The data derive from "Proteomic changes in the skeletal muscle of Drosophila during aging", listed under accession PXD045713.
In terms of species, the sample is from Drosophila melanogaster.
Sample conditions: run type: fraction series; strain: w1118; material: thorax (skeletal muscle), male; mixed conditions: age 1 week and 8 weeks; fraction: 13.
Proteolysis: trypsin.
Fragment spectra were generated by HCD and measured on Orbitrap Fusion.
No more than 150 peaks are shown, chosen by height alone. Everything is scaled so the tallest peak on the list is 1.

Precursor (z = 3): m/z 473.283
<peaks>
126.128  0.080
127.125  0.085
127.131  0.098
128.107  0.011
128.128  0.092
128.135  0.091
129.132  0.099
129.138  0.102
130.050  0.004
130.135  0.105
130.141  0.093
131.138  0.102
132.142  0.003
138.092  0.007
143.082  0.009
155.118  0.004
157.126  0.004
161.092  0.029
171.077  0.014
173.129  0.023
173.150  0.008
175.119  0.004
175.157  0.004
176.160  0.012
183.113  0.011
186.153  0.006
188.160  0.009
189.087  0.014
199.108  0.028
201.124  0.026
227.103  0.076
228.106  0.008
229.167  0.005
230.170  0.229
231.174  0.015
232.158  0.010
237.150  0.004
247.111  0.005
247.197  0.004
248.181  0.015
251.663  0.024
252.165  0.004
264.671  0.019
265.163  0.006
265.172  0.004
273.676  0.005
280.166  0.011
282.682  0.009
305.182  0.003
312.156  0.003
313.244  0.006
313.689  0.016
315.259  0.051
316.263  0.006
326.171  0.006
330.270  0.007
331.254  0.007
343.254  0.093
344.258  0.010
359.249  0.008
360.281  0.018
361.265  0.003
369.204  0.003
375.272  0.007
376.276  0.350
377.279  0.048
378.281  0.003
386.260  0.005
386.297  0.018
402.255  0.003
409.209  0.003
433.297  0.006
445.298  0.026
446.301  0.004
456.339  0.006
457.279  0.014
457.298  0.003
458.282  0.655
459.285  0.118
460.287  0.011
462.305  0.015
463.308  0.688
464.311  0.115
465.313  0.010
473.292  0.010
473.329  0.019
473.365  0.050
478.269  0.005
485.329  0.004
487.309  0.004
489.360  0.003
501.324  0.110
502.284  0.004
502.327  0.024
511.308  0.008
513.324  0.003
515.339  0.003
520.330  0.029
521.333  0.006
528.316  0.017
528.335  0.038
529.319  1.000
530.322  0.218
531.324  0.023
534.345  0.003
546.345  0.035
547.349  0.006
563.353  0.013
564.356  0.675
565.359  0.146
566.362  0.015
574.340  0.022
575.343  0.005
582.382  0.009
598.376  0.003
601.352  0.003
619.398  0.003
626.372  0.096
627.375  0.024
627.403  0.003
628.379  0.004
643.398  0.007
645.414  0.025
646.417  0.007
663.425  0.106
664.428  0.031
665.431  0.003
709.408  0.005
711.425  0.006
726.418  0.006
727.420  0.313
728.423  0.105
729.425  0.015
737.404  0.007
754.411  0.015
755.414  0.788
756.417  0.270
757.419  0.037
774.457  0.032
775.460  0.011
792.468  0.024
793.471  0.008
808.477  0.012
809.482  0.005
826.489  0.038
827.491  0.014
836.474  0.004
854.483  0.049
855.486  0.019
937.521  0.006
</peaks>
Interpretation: (tmt)-LDAPEVTSK(tmt) (0.99)
Calculated monoisotopic mass: 1416.8230 Da | Cleavages seen: 8 of 8 | Precursor neutral mass: 1416.827 Da | Order not shown by the fragments: none
Annotation: 529.319 [b3]; 755.414 [b5]; 463.308 [y2]; 564.356 [y3]; 458.282 [b2]; 376.276 [y1]; 727.420 [a5]; 756.417 [b5 iso1]; 230.170 [intact tag]; 530.322 [b3 iso1]; 565.359 [y3 iso1]; 459.285 [b2 iso1]; 464.311 [y2 iso1]; 501.324 [a3]; 663.425 [y4]; 728.423 [a5 iso1]; 130.135 [reporter ion]; 131.138 [reporter ion]; 129.138 [reporter ion]; 129.132 [reporter ion]; 127.131 [reporter ion]; 626.372 [b4]; 130.141 [reporter ion]; 343.254 [b1]; 128.128 [reporter ion]; 128.135 [reporter ion]; 127.125 [reporter ion]; 126.128 [reporter ion]; 227.103 [int PE]; 315.259 [a1]; 854.483 [b6]; 377.279 [y1 iso1]; 826.489 [a6]; 757.419 [b5 iso2]; 546.345 [y3-18]; 774.457 [y5-18]; 664.428 [y4 iso1]; 161.092 [int TS-28]; 199.108 [int PE-28]; 445.298 [y2-18]; 201.124 [int VT]; 645.414 [y4-18]; 502.327 [a3 iso1]; 627.375 [b4 iso1]; 792.468 [y5]; 173.129 [int VT-28]; 531.324 [b3 iso2]; 855.486 [b6 iso1]; 566.362 [y3 iso2]; 231.174 [intact tag iso1]; 729.425 [a5 iso2]; 171.077 [int TS-18]; 189.087 [int TS]; 827.491 [a6 iso1]; 183.113 [int VT-18]; 460.287 [b2 iso2]; 775.460 [y5-18 iso1]; 232.158 [y2^2]; 344.258 [b1 iso1]; 465.313 [y2 iso2]; 282.682 [y3^2]; 228.106 [int PE iso1]; 359.249 [y1-17]; 793.471 [y5 iso1]; 511.308 [b3-18]; 646.417 [y4-18 iso1]; 737.404 [b5-18]; 547.349 [y3-18 iso1]; 937.521 [b7-18]; 326.171 [int PEV]; 316.263 [a1 iso1]; 273.676 [y3-18^2]; 836.474 [b6-18]; 446.301 [y2-18 iso1]; 628.379 [b4 iso2]; 132.142 [reporter ion iso1]; 378.281 [y1 iso2]; 665.431 [y4 iso2]; 598.376 [a4]